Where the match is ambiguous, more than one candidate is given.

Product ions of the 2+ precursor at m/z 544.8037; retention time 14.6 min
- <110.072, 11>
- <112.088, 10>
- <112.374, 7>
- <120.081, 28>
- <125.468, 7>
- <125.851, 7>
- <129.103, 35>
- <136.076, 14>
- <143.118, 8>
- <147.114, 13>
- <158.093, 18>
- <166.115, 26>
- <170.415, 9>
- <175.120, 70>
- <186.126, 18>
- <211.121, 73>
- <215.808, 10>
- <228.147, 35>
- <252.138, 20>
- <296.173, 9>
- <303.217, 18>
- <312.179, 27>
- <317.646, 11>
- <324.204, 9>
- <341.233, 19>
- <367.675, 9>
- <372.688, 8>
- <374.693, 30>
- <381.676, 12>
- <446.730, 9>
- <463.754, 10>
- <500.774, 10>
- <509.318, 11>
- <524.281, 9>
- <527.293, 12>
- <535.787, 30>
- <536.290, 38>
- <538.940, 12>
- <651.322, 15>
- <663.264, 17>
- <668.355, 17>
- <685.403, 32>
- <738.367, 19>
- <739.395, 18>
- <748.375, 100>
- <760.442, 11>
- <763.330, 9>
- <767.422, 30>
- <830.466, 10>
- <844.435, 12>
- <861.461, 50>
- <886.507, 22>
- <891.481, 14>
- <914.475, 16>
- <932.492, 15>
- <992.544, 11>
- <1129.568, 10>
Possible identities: {"ARLPAGSNFR": 0.99}
Modified residues: none; Error: +3.8 ppm; Matched intensity: 51%; Protein match: aminomethyltransferase (gcvT, A0A4P6HPX5); Location: 128-137; Measured neutral mass: 1087.593 Da; Order not fixed by the main ion series: A1-R2, G6-N8
Labelled peaks:
112.088	Imm-R-NH3
120.081	Imm-F
158.093	y1-NH3
175.120	y1
211.121	b2-NH3
228.147	b2
317.646	y6-NH3 2+
324.204	b3-NH3
341.233	b3
374.693	y7 2+
500.774	y9-NH3 2+
509.318	b5
536.290	precursor-NH3 2+
651.322	y6
748.375	y7
767.422	b8
844.435	y8-NH3
861.461	y8
914.475	b9

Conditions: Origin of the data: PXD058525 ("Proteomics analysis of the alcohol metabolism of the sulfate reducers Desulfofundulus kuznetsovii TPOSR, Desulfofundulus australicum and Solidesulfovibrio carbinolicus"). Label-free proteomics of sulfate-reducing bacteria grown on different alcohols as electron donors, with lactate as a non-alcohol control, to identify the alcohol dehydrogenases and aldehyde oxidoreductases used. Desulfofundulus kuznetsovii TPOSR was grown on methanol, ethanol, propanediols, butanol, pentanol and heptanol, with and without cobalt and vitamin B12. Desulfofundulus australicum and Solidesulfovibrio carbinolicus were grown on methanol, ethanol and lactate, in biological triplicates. Sample conditions: material: cells; genotype: wild type; treatment: electron donor: methanol; dose: 20 mM; medium: sulfate basal medium with cobalt and vitamin B12; time: mid-exponential phase. The peptides result from digestion with trypsin. How were the spectra acquired? On Orbitrap Exploris 480, using HCD.